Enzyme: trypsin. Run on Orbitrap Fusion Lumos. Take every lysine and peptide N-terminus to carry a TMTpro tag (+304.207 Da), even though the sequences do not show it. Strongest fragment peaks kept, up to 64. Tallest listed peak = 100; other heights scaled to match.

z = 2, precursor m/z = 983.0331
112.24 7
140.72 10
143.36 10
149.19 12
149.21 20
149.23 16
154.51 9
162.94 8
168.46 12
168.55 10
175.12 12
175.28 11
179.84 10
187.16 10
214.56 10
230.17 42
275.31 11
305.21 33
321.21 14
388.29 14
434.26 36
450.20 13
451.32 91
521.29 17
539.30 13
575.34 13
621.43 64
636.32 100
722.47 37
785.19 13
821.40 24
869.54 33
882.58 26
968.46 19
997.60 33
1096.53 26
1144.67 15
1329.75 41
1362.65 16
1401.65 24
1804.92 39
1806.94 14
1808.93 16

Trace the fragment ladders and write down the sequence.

Precursor m/z 983.0331 at 2+ works out to 1964.052 Da neutral mass.

y ions in order from the C-terminus, measured from water plus a proton (19.018):
y1 451.32: +432.30 = K(+304.21)
y3 621.43: +170.11 = possibly A + V, or G + L/I (order not shown)
y4 722.47: +101.04 = T
y5 869.54: +147.07 = F
y6 997.60: +128.06 = Q
y7 1144.67: +147.07 = F
y9 1329.75: +185.08 = possibly A + N, or G + Q (order not shown)
Last y -> MH+ (whole peptide): 635.31 = an unassigned stretch

The b ladder begins at 1.007 (a proton) and is read from the N-terminus:
b1 434.26: +433.25 = E with the terminal +304.21
b2 521.29: +87.03 = S
b3 636.32: +115.03 = D
b5 821.40: +185.08 = possibly A + N, or G + Q (order not shown)
b6 968.46: +147.06 = F
b7 1096.53: +128.07 = Q
b? 1401.65: +305.12 = an unassigned stretch
Mass difference, last b ion to MH+ minus H2O: 545.40 = possibly K(+304.21) + L/I (order not shown)

The complement of y 621.43 lies 57.01 from b 1401.65: G
The complement of y 451.32 lies 113.10 from b 1401.65: L/I

That gives ESD<185.08>FQFTGLK; these steps do not settle the rest. I and L are not distinguished.

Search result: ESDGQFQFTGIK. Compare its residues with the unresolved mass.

Gap 185.08 -> GQ (185.080)
Peptide mass: 1964.050 Da (calculated).

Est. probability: 0.99
Assigned peaks: tag ion 305.21, b1 434.26, y1 451.32, b2 521.29, y3 621.43, b3 636.32, y4 722.47, b5 821.40, y5 869.54, b6 968.46, y6 997.60, b7 1096.53, y7 1144.67, y9 1329.75, b10 1401.65